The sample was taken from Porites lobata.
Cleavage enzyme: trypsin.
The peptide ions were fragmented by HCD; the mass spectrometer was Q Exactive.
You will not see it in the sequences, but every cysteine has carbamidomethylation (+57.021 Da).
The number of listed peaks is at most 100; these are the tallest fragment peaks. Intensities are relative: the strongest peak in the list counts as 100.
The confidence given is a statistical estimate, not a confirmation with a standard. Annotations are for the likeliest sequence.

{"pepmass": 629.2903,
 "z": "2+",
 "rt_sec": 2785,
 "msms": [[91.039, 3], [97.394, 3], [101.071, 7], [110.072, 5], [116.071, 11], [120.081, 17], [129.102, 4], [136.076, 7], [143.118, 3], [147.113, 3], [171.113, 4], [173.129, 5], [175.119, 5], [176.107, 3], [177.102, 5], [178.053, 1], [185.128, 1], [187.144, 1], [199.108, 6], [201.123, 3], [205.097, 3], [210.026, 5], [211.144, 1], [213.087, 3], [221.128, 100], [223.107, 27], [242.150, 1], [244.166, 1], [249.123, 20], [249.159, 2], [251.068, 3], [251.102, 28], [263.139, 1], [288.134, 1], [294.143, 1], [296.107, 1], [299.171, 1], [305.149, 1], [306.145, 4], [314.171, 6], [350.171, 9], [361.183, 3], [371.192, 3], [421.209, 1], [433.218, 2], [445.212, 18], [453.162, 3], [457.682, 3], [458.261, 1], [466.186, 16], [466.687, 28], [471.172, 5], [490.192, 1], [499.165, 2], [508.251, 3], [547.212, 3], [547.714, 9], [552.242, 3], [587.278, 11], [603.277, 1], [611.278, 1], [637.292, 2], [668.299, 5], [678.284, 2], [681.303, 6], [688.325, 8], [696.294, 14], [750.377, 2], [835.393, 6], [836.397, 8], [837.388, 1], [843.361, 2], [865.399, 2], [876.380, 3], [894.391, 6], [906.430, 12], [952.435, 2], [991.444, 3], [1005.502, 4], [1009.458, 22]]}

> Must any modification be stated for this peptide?
No, none to report.

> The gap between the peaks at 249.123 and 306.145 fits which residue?
Spacing 57.022 -> glycine (G), residue mass 57.021.

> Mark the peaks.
[(116.071, "y1 +P"), (314.171, "y3 +PT"), (508.251, "y5 +GH"), (637.292, "y6 +E"), (750.377, "y7 +L"), (865.399, "y8 +D"), (952.435, "y9 +S"), (1009.458, "y10 +G"), (249.123, "b2 +TF"), (306.145, "b3 +G"), (199.108, "y2-H2O"), (433.218, "y4-H2O"), (991.444, "y10-H2O"), (288.134, "b3-H2O"), (490.192, "b5-H2O"), (603.277, "b6-H2O"), (221.128, "a2"), (110.072, "imm(H)"), (120.081, "imm(F)")]

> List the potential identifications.
TFGSDLEGHPTP
Reliability: near certain